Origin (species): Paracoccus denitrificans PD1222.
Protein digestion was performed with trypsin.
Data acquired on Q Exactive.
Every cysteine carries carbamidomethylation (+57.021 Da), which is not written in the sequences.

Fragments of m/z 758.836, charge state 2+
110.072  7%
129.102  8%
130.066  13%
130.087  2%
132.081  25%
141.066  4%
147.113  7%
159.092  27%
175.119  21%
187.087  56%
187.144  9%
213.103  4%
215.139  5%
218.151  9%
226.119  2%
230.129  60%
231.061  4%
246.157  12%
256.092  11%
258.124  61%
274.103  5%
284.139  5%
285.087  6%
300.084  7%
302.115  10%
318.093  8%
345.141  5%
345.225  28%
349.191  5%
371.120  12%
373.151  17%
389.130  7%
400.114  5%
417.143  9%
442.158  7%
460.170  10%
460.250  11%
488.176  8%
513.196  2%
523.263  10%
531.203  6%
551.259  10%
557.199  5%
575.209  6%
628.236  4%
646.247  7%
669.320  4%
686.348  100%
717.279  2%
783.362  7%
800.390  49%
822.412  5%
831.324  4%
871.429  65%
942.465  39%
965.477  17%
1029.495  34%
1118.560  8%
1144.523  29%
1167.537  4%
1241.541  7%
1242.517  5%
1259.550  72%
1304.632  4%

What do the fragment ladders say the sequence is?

Precursor at m/z 758.836 and 2+, hence neutral mass 1515.657 Da.

y-ion ladder, read starting at the C-terminus, from H2O plus a proton (19.018):
y1 175.119: +156.101 = R
y2 246.157: +71.038 = A
y3 345.225: +99.068 = V
y4 460.250: +115.025 = D
y6 686.348: +226.098 = perhaps E + P (order unknown)
y7 800.390: +114.042 = N
y8 871.429: +71.039 = A
y9 942.465: +71.036 = A
y10 1029.495: +87.030 = S
y11 1144.523: +115.028 = D
y12 1259.550: +115.027 = D
Last y ion to whole peptide (MH+): 257.11 = perhaps A + W, or E + Q (order unknown)

The b series is read from the N-terminus and starts from a proton (1.007):
b2 258.124: +257.117 = perhaps A + W, or E + Q (order unknown)
b3 373.151: +115.027 = D
b4 488.176: +115.025 = D
b5 575.209: +87.033 = S
b6 646.247: +71.038 = A
b7 717.279: +71.032 = A
b8 831.324: +114.045 = N

Reading, N- to C-terminus: [gap 257.117]DDSAAN[gap 226.098]DVAR (unresolved stretches are given as masses).

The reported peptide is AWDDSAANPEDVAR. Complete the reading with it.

257.117 Da is AW, whose residues add up to 257.116.
226.098 Da is PE, whose residues add up to 226.095.
Total: 1515.659 Da calculated, 1515.657 Da from the precursor.

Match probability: 99%
Annotated peaks:
159.092,immonium W
175.119,y1
230.129,a2
231.061,int. DD
246.157,y2
256.092,int. DSA-H2O
258.124,b2
274.103,int. DSA
300.084,int. DDS-H2O
302.115,int. WD
318.093,int. DDS
345.141,int. DSAA
345.225,y3
373.151,b3
389.130,int. DDSA
417.143,int. WDD
460.250,y4
488.176,b4
557.199,b5-H2O
575.209,b5
628.236,b6-H2O
646.247,b6
669.320,y6-NH3
686.348,y6
717.279,b7
783.362,y7-NH3
800.390,y7
831.324,b8
871.429,y8
942.465,y9
1029.495,y10
1144.523,y11
1241.541,y12-H2O
1242.517,y12-NH3
1259.550,y12
Probable second peptide in the scan: LADNHPGFESVMAK, charge 2, m/z 758.37; its peaks: y1 147.113, y2 218.151, y3 349.191, b5 551.259, y9 965.477, b11 1167.537